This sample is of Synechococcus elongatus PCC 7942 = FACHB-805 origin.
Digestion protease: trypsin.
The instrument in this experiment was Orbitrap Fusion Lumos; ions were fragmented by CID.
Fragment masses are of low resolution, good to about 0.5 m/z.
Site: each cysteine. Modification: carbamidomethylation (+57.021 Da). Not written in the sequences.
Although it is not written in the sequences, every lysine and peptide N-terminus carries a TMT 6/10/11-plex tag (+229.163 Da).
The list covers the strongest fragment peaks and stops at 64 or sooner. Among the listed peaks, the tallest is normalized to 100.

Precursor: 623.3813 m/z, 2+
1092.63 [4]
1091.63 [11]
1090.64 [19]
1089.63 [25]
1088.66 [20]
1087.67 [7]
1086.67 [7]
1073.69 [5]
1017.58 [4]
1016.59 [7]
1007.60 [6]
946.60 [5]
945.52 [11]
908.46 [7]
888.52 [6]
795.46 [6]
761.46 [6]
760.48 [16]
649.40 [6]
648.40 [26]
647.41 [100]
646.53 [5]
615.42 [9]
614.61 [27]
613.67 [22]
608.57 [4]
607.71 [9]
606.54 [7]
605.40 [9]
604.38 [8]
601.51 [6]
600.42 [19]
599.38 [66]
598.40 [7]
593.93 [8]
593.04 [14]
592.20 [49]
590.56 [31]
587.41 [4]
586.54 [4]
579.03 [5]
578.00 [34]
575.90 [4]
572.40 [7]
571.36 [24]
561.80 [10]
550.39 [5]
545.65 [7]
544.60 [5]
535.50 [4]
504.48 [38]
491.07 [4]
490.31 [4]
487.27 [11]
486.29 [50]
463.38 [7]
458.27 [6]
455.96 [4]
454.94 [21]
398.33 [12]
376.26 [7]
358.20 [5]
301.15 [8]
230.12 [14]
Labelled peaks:
y1 +K 376.26
y2 +S 463.38
y3 +S 550.39
y4 +P 647.41
y5 +I 760.48
y6 +Q 888.52
y7 +G 945.52
b1 +A 301.15
b2 +G 358.20
b3 +Q 486.29
b4 +I 599.38
a3 458.27
a4 571.36
parent-H2O^2 614.61
b3 iso1 487.27
b4 iso1 600.42
y4 iso1 648.40
y5 iso1 761.46
y7 iso1 946.60
Peptide candidates:
  AGQIPSSK - very high, 99%
Formula: C49[13C]8H98N12[15N]2O16
Calculated monoisotopic mass: 1244.7494 Da
Precursor error: -1.1 ppm
Share of listed intensity explained: 45%
Backbone bonds with an ion: 7 of 7
Species: Synechococcus elongatus
Measured neutral mass: 1244.748 Da